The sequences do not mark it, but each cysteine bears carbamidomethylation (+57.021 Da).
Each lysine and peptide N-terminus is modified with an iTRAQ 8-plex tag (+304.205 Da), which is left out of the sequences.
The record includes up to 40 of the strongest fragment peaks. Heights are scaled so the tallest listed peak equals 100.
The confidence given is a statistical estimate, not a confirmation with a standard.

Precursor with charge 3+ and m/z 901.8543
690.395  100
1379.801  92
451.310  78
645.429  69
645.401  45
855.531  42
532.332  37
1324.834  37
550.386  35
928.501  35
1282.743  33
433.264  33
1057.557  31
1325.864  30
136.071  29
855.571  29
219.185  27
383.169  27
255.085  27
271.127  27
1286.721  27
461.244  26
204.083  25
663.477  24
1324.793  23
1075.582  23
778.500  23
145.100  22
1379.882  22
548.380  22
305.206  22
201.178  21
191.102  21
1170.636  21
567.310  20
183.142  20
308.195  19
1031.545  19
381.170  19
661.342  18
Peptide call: QVLPLVEQLPPLYMDLVK
Chance of being right: 0.99
Precursor mass error: -18.3 ppm; Intensity explained: 47%; Bonds covered: 10 of 17; Precursor neutral mass: 2702.541 Da; Order not fixed by the main ion series: P4-L5, V6-L9, P11-M14
Assignments: y1 at 451.31 | y2 at 550.39 | y3 at 663.48 | y4 at 778.50 | y8 at 1282.74 | y9 at 1379.80 | y9++ at 690.40 | b1 at 433.26 | b2 at 532.33 | b3 at 645.43 | b5 at 855.57 | b9 at 1324.83 | int LPP at 308.20

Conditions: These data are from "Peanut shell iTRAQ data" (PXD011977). Organism(s): Arachis hypogaea. Sample conditions: run type: fraction series; material: shell; extract: high-pH reversed-phase peptide fraction; itraq channels: mixed treatment conditions. For digestion, trypsin was used. MS instrument: TripleTOF 5600.